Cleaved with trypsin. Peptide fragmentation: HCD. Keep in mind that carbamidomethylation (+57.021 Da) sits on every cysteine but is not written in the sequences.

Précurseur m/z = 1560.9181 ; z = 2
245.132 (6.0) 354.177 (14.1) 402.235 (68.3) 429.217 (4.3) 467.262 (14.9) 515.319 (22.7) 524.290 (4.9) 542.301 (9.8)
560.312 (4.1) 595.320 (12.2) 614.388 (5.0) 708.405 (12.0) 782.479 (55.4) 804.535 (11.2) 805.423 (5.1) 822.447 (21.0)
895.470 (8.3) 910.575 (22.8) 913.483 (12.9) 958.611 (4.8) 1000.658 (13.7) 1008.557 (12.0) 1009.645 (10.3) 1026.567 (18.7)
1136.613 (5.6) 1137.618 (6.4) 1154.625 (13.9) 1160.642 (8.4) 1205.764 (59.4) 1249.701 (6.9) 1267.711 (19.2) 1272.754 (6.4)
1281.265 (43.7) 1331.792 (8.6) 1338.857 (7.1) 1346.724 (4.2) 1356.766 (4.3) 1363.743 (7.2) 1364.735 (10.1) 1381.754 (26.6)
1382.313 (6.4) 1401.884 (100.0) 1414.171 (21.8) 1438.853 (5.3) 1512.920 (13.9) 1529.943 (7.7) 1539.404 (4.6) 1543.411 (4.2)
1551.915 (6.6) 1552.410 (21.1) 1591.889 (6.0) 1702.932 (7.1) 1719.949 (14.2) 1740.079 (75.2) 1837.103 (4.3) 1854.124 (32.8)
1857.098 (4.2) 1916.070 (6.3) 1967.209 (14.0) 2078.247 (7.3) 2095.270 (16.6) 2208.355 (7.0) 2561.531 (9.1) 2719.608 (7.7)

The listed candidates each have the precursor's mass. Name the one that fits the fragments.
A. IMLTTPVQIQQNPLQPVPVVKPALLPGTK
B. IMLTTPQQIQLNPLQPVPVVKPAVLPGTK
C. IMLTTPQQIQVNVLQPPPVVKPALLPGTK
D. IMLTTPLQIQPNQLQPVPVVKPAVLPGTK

Candidate B, IMLTTPQQIQLNPLQPVPVVKPAVLPGTK.

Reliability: 99%
Matched peaks: 245.132 is b2; 354.177 is internal-PQQ; 402.235 is y4; 467.262 is internal-PQQI; 515.319 is y5; 542.301 is b5-H2O; 560.312 is b5; 595.320 is internal-PQQIQ; 614.388 is y6; 708.405 is internal-PQQIQL; 782.479 is y8; 895.470 is b8-H2O; 910.575 is y9; 913.483 is b8; 1008.557 is b9-H2O; 1009.645 is y10; 1026.567 is b9; 1136.613 is b10-H2O; 1137.618 is b10-H2O isotope; 1154.625 is b10; 1205.764 is y12; 1249.701 is b11-H2O; 1267.711 is b11; 1272.754 is y24-NH3++; 1281.265 is y24++; 1331.792 is y25++; 1363.743 is b12-H2O; 1364.735 is b12-NH3; 1381.754 is b12; 1382.313 is y26++; 1401.884 is y14; 1438.853 is y27++; 1512.920 is y15-NH3; 1529.943 is y15; 1551.915 is prec-H2O++; 1552.410 is prec-NH3++; 1591.889 is b14; 1702.932 is b15-NH3; 1719.949 is b15; 1740.079 is y17; 1837.103 is y18-NH3; 1854.124 is y18; 1916.070 is b17; 1967.209 is y19; 2078.247 is y20-NH3; 2095.270 is y20; 2208.355 is y21; 2561.531 is y24; 2719.608 is b25